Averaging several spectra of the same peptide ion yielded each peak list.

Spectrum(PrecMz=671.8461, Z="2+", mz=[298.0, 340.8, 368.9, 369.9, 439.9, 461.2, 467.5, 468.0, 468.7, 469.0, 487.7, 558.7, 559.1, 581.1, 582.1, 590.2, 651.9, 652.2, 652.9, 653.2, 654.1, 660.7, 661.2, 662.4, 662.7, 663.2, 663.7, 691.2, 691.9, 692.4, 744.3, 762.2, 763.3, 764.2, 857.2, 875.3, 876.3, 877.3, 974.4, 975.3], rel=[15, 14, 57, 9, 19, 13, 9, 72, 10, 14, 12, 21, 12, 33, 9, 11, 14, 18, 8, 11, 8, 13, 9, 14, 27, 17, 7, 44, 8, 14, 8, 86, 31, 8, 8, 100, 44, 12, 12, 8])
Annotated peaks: 461.2: y4; 590.2: y5 +E; 691.2: y6 +T; 762.2: y7 +A; 875.3: y8 +L; 974.4: y9 +V; 487.7: y9(2+); 558.7: y11(2+) +AA; 298.0: b3 +Q[Gln->pyro-Glu]DA; 368.9: b4 +A; 468.0: b5 +V; 581.1: b6 +L; 652.2: b7 +A; 744.3: y7-H2O; 857.2: y8-H2O; 662.7: precursor-H2O(2+); 369.9: b4 13C; 582.1: b6 13C; 763.3: y7 13C; 876.3: y8 13C; 975.3: y9 13C
Best match: Q[Gln->pyro-Glu]DAAVLATEEGKK
Reliability: very strong, 99%
Not ruled out: none close
Mods: cyclisation to pyroglutamate on Q1; Chemical formula: C57H95N15O22; Matched intensity: 74%; Backbone bonds with an ion: 8 of 12; Protein: Flagellar protein FliL (fliL, P0ABX8)

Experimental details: Species sampled: Escherichia coli. Fragment ions were generated by CID. Low-resolution MS/MS; allow 0.5 m/z on fragment masses.